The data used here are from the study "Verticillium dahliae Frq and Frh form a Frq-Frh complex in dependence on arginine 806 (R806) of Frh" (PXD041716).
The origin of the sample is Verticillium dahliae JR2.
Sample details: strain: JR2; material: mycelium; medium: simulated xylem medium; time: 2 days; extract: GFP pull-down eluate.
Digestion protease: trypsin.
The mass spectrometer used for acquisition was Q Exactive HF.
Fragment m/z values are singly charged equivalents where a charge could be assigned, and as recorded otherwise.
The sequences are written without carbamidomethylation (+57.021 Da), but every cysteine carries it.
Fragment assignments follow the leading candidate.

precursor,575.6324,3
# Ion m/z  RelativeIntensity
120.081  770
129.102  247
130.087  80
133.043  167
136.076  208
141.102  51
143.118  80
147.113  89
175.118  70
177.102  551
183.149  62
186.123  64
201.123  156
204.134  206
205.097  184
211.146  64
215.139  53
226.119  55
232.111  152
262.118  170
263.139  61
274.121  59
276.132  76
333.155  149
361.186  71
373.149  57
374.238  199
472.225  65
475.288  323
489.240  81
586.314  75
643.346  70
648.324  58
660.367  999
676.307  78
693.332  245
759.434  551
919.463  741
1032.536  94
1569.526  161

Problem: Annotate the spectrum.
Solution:
147.11 → y1
204.13 → y2
374.24 → y4
475.29 → y5
660.37 → y7
759.43 → y8
919.46 → y9
1032.54 → y10
205.10 → b2
333.16 → b3
693.33 → b6
129.10 → y1-H2O
130.09 → y1-NH3
186.12 → y2-H2O
586.31 → y6-NH3
643.35 → y7-NH3
676.31 → b6-NH3
177.10 → a2
262.12 → int(FN)
274.12 → int(IC)
276.13 → int(FQ)
361.19 → int(FNV)
120.08 → immonium F
133.04 → immonium C(cam)

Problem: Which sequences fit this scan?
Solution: GFQFNVICVGQTGLGK
Reliability: 99%

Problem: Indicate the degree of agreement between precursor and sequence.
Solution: By calculation the m/z is 575.6311, which means an error of +2.2 ppm.

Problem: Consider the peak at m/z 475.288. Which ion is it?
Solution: Peak m/z 475.288 -> y5: the last 5 residues (TGLGK), charge 1+.